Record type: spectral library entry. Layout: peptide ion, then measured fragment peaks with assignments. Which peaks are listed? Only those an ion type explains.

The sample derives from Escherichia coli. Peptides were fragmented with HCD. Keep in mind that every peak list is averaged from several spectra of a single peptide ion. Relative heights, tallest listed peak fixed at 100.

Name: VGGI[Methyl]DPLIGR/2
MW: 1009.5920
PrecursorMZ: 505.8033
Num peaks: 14
70.066 21 imm. P
72.081 100 imm. V
86.097 51 imm. L/I
129.102 10 a2
157.097 14 b2
175.119 11 y1
214.119 15 b3
232.141 8 y2
242.150 4 internal GGI[Methyl]
300.155 4 internal GI[Methyl]D
357.174 6 internal GGI[Methyl]D
555.361 74 y5
670.388 16 y6
911.530 5 y9
Estimated probability: 99%

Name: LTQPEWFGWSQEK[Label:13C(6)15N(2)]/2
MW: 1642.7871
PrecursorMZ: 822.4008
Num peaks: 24
101.071 100 imm. Q
102.055 15 imm. E
120.081 31 imm. F
137.116 28 y1-H2O
155.127 15 y1
159.091 60 imm. W
187.144 13 a2
197.128 49 b2-H2O
215.139 11 b2
266.158 20 y2-H2O
284.169 15 y2
325.186 15 b3-H2O
345.139 8 internal SQE
394.217 11 y3-H2O
395.200 18 y3-NH3
412.227 7 y3
413.182 22 internal PEW
499.259 44 y4
685.338 13 y5
742.359 42 y6
889.427 26 y7
1075.506 12 y8
1301.600 11 y10
1302.602 12 y10 13C
Estimated probability: 99%

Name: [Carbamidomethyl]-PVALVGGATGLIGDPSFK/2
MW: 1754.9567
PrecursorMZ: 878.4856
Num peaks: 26
127.087 44 a1
131.081 2 internal TG-CO
159.077 7 internal TG
213.087 4 internal DP
226.155 39 a2
254.150 38 b2
294.181 3 y2
300.119 3 internal DPS
325.187 100 b3
357.141 7 internal GDPS
438.270 46 b4
460.255 2 y4-H2O
478.266 46 y4
537.339 11 b5
593.292 3 y5
594.360 2 b6
650.314 12 y6
651.382 4 b7
763.396 6 y7
933.498 7 y9
1034.550 4 y10
1162.609 6 y12
1219.632 26 y13
1318.702 11 y14
1431.779 4 y15
1502.824 7 y16
Estimated probability: 99%

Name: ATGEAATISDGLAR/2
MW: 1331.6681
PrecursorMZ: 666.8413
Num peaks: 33
141.066 10 internal TG-H2O
145.098 26 a2
155.082 23 b2-H2O
159.077 15 internal TG
171.113 13 internal GL
173.092 37 b2
175.119 48 y1
187.072 35 internal GE
197.130 10 internal TI-H2O
201.087 24 internal EA
212.103 34 b3-H2O
215.139 12 internal TI
226.119 16 internal AAT-H2O
230.115 11 b3
244.130 9 internal AAT
258.108 36 internal GEA
270.110 8 internal TGE-H2O
288.119 14 internal TGE
329.145 11 internal GEAA
331.162 11 a4
341.146 19 b4-H2O
359.158 21 b4
412.184 18 b5-H2O
416.262 72 y4
531.290 11 y5
584.264 7 b7-H2O
618.322 77 y6
731.404 56 y7
832.456 100 y8
885.476 15 y9-H2O
903.489 90 y9
974.524 74 y10
1160.588 33 y12
Estimated probability: 99%